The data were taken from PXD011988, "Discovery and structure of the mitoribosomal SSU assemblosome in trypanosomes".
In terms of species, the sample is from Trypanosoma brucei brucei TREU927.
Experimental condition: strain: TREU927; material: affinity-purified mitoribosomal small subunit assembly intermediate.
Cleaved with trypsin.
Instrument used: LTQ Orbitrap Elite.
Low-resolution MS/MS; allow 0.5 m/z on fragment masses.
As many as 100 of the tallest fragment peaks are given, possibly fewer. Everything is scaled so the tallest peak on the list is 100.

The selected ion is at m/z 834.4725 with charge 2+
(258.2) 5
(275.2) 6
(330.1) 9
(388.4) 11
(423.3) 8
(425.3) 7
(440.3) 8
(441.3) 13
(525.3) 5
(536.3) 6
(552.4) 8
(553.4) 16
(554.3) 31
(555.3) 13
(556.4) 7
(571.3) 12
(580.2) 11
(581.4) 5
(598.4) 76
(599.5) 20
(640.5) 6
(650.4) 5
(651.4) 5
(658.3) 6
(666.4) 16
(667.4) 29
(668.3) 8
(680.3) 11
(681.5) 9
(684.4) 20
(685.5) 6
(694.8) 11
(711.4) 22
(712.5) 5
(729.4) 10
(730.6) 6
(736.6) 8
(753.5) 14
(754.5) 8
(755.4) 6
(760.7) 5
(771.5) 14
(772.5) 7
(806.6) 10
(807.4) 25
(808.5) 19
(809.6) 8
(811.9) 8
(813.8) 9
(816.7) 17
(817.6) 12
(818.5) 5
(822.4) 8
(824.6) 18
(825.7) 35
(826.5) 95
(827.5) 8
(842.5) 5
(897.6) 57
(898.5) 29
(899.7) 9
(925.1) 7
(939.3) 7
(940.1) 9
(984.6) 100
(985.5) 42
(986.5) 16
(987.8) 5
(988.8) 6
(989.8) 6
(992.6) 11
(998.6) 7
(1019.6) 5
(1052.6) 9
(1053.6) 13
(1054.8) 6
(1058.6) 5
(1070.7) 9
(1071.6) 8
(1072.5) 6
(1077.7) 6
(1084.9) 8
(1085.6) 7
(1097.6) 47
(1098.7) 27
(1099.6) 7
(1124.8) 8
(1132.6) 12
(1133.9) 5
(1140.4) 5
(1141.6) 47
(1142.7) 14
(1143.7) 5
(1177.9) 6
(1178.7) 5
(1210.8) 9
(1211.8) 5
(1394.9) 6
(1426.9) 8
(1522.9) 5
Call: QLSELLSAPMPLLQK (0.99)
PTMs: none; Formula: C75H130N18O22S; Calculated monoisotopic mass: 1666.9328 Da; Precursor mass error: -1.4 ppm; Cleavages seen: 10 of 14; Source protein: Kinetoplast ribosomal PPR-repeat containing protein 3 (TB927.1.1160, Q4GZA2); Residues: 181-195; Order taken from the database: Q1-L2, S3-E4, P11-L12, Q14-K15
Annotated peaks: 258.2 -> y2-NH3; 275.2 -> y2; 388.4 -> y3; 440.3 -> b4-H2O; 441.3 -> b4-NH3; 553.4 -> b5-H2O; 554.3 -> b5-NH3; 555.3 -> b5-NH3 iso1; 571.3 -> b5; 598.4 -> y5; 599.5 -> y5 iso1; 666.4 -> b6-H2O; 667.4 -> b6-NH3; 668.3 -> b6-NH3 iso1; 684.4 -> b6; 685.5 -> b6 iso1; 711.4 -> y6-H2O; 729.4 -> y6; 730.6 -> y6 iso1; 753.5 -> b7-H2O; 771.5 -> b7; 772.5 -> b7 iso1; 825.7 -> p-H2O++; 826.5 -> y7; 827.5 -> y7 iso1; 842.5 -> b8; 897.6 -> y8; 898.5 -> y8 iso1; 984.6 -> y9; 985.5 -> y9 iso1; 1052.6 -> b10-H2O; 1053.6 -> b10-NH3; 1054.8 -> b10-NH3 iso1; 1070.7 -> b10; 1071.6 -> b10 iso1; 1097.6 -> y10; 1098.7 -> y10 iso1; 1210.8 -> y11; 1211.8 -> y11 iso1; 1426.9 -> y13; 1522.9 -> y14-NH3